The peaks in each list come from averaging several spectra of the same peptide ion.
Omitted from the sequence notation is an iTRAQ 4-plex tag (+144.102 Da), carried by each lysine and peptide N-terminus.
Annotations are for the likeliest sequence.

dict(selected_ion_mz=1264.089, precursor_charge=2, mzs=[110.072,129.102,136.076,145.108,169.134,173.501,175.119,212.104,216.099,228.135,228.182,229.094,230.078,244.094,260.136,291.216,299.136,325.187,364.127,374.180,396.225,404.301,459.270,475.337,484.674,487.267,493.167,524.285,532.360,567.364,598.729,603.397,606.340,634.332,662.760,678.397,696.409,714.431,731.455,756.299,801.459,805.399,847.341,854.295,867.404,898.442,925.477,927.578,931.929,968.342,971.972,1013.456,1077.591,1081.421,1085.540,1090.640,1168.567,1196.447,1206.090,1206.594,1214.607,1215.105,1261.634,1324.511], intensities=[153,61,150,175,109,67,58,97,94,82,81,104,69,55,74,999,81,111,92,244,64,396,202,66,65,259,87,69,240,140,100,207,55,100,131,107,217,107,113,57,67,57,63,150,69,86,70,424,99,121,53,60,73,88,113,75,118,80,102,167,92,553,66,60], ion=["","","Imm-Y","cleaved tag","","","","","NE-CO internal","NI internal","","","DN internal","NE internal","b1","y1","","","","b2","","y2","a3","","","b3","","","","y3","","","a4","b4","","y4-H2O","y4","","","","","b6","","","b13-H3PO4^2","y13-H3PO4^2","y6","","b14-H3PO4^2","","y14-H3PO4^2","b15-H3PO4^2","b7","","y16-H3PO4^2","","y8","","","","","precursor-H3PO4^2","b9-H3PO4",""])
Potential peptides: {"DNIFGNKS[Phospho]DNENDEYLK": "99%"}
Mods: phosphorylation on S8; Explained intensity: 56%; Order taken from the database: G5-N6, S8-D9, N10-E11, N12-D13

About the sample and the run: The analysed material came from Plasmodium falciparum. Peptide fragmentation: HCD.